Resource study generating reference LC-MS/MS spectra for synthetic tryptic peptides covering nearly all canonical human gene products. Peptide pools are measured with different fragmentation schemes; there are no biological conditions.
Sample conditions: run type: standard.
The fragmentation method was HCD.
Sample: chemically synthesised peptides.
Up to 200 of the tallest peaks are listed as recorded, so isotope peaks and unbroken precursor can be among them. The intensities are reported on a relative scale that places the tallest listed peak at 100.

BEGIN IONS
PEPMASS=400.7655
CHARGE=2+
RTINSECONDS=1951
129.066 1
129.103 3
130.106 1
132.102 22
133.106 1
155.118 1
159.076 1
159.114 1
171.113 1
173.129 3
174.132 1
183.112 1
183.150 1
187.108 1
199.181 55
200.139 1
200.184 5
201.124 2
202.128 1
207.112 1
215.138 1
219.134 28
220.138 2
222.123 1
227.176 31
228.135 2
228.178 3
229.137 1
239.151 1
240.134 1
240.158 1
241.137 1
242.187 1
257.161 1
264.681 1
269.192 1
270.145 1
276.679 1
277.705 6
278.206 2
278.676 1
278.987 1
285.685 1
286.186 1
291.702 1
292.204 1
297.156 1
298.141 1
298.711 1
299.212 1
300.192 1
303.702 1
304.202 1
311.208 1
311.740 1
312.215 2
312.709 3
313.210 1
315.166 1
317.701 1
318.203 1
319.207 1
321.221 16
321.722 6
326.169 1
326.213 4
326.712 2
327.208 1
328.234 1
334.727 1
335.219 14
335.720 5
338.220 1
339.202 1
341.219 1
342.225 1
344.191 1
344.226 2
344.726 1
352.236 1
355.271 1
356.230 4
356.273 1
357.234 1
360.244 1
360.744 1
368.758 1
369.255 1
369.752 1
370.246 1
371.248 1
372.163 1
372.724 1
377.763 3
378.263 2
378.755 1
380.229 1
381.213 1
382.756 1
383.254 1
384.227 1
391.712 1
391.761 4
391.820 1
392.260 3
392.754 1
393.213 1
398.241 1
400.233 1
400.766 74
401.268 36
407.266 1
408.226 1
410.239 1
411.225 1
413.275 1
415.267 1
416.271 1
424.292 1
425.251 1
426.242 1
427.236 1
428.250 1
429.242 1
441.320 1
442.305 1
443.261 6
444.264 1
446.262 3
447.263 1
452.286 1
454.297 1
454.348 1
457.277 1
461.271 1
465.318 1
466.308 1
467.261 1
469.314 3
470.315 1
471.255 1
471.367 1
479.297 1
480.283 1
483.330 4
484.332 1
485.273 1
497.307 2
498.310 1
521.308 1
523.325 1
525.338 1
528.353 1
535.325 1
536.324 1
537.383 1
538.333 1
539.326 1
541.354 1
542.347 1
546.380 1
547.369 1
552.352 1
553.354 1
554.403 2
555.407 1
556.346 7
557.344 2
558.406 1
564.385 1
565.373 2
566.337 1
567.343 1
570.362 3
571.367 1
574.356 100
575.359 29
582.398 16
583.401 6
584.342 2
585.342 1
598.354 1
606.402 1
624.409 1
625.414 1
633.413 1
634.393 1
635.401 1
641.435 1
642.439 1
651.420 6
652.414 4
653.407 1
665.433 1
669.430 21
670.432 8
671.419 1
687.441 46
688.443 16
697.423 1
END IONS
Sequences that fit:
- ILKQVSI (99%)
PTMs: none | Calculated monoisotopic mass: 799.5167 Da | Mass error: -0.4 ppm | Measured neutral mass: 799.516 Da | Residues whose order the peaks leave open: none
Explained peaks: 132.10 y(1), 133.11 y(1) iso1, 159.11 int. VS-CO, 187.11 int. VS, 199.18 a(2), 200.14 int. QV-CO, 200.18 a(2) iso1, 201.12 y(2)-H2O, 202.13 y(2)-H2O iso1, 219.13 y(2), 220.14 y(2) iso1, 227.18 b(2), 228.14 int. QV, 228.18 b(2) iso1, 229.14 int. QV iso1, 242.19 int. LK, 257.16 int. KQ, 278.68 y(5)-H2O²⁺, 291.70 b(5)²⁺, 292.20 b(5)²⁺ iso1, 297.16 int. QVS-H2O, 300.19 y(3)-H2O, 315.17 int. QVS, 318.20 y(3), 319.21 y(3) iso1, 326.21 b(6)-H2O²⁺, 326.71 b(6)-H2O²⁺ iso1, 335.22 b(6)²⁺, 335.72 b(6)²⁺ iso1, 344.23 y(6)²⁺, 344.73 y(6)²⁺ iso1, 355.27 b(3), 356.23 int. KQV, 356.27 b(3) iso1, 357.23 int. KQV iso1, 370.25 int. LKQ, 371.25 int. LKQ iso1, 391.76 precursor-H2O²⁺, 392.26 precursor-H2O²⁺ iso1, 400.77 precursor²⁺, 401.27 precursor²⁺ iso1, 428.25 y(4)-H2O, 443.26 int. KQVS, 444.26 int. KQVS iso1, 446.26 y(4), 447.26 y(4) iso1, 465.32 b(4)-H2O, 466.31 b(4)-NH3, 469.31 int. LKQV, 470.32 int. LKQV iso1, 483.33 b(4), 484.33 b(4) iso1, 554.40 a(5), 555.41 a(5) iso1, 556.35 y(5)-H2O, 564.39 b(5)-H2O, 565.37 b(5)-NH3, 574.36 y(5), 575.36 y(5) iso1, 582.40 b(5), 583.40 b(5) iso1, 641.44 a(6), 642.44 a(6) iso1, 651.42 b(6)-H2O, 669.43 b(6), 670.43 b(6) iso1, 687.44 y(6), 688.44 y(6) iso1